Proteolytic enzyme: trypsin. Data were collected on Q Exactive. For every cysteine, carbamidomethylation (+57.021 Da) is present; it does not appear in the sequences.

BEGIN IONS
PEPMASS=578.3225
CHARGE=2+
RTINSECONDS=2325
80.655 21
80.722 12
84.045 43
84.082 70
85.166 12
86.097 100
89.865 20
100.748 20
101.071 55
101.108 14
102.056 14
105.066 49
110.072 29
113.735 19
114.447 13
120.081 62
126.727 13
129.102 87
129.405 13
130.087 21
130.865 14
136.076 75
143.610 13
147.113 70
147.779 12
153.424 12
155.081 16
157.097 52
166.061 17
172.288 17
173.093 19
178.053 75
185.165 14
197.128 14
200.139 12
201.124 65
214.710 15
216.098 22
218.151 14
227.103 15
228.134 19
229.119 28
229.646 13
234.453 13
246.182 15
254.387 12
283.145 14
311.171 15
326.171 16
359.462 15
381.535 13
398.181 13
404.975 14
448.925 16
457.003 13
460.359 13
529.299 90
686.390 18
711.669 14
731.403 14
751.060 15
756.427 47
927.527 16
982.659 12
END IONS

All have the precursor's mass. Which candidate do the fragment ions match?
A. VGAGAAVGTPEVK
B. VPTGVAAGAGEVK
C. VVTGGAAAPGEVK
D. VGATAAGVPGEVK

D, peptide VGATAAGVPGEVK. Matching the b and y ions to the spectrum gives 4 for A, 3 for B, 3 for C and 6 for D.

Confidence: confident
Peak assignments: 84.045 -> imm(E-H2O); 84.082 -> imm(K-NH3); 101.108 -> imm(K); 102.056 -> imm(E); 129.102 -> a2+; 130.087 -> y1-NH3+; 147.113 -> y1+; 157.097 -> b2+; 200.139 -> a3+; 228.134 -> b3+; 246.182 -> y2+; 311.171 -> b4-H2O+; 529.299 -> y5+; 756.427 -> y8+